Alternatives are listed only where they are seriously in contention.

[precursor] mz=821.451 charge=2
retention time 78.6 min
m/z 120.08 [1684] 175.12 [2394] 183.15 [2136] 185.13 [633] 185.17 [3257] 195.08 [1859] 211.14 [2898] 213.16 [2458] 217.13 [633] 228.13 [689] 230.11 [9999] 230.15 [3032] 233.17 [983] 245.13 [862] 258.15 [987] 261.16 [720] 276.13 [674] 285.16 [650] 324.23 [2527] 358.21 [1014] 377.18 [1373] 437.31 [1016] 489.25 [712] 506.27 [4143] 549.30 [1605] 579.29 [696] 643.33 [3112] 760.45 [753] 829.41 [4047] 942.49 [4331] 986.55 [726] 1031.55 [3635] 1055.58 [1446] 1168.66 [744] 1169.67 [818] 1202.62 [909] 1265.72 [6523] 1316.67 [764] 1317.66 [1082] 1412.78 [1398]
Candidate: TQFPLILWHPYAR (99%)
Calculated mass: 1640.8827 Da | Bonds covered: 9 of 12 | From protein: Protein Niban 2 (NIBAN2, Q96TA1) | Position in protein: 156-168 | Protein's organism: Homo sapiens
Marked peaks: immonium F = 120.08, y1 = 175.12, int(PL-28) = 183.15, int(PL) = 211.14, int(FP-28) = 217.13, b2 = 230.11, int(FP) = 245.13, int(QF) = 276.13, int(PLI) = 324.23, int(FPL) = 358.21, b3 = 377.18, int(PLIL) = 437.31, y4-17 = 489.25, y4 = 506.27, y5 = 643.33, int(PLILWH) = 760.45, y6 = 829.41, y7 = 942.49, y8 = 1055.58, y9 = 1168.66, y9 iso1 = 1169.67, y10 = 1265.72, y11 = 1412.78

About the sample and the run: organism=Homo sapiens. Sample details: clinical group: histologically normal; time: fetal; material: placenta; extract: basic reversed-phase peptide fractionation; method: basic reversed-phase fractionation, LTQ Orbitrap Elite; fraction: 01. Fragmentation was carried out by HCD.